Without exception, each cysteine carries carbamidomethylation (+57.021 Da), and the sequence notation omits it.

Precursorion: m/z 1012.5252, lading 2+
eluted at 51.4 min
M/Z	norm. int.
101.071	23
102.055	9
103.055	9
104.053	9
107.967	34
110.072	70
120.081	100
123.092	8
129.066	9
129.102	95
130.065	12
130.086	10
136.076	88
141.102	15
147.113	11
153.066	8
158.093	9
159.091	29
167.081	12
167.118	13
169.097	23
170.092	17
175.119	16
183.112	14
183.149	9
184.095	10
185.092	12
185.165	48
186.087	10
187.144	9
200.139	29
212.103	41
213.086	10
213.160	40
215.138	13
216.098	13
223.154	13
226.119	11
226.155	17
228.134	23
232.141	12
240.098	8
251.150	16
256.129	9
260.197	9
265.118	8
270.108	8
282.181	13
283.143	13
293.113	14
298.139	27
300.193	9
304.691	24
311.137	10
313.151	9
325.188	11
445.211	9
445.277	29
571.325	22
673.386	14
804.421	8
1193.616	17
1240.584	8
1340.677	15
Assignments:
  147.113 y1 +K
  260.197 y2 +I
  445.277 y4 +GQ
  673.386 y5 +K[+100.0160]
  804.421 y6 +M
  1193.616 y9 +FEL
  1340.677 y10 +F
  213.160 b2 +VL
  300.193 b3 +S
  129.102 y1-H2O
  130.086 y1-NH3
  282.181 b3-H2O
  185.165 a2
  256.129 int. SPA
  298.139 int. PAE
  445.211 int. PAEF
  101.071 imm(Q)
  102.055 imm(E)
  104.053 imm(M)
  120.081 imm(F)
Sequences that fit:
1) VLSSPAEFFELMK[+100.0160]GQIK (99%)
Modifications: succinylation on K13
Precursor error: +1.1 ppm
Share of listed intensity explained: 40%
Cleavages seen: 9 of 16
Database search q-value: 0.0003
Organism: Mus musculus
Order not shown by the fragments: V1-L2, S4-E7, F9-L11, G14-Q15

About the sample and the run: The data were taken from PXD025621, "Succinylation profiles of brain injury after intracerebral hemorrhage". The biological material was derived from Mus musculus. Recorded for this sample: strain: C57BL/6; material: brain tissue; treatment: sham (saline injection); time: 3 days after surgery; extract: succinyllysine-enriched peptides. Cleaved with trypsin. Note that the data were acquired on Q Exactive HF with HCD fragmentation.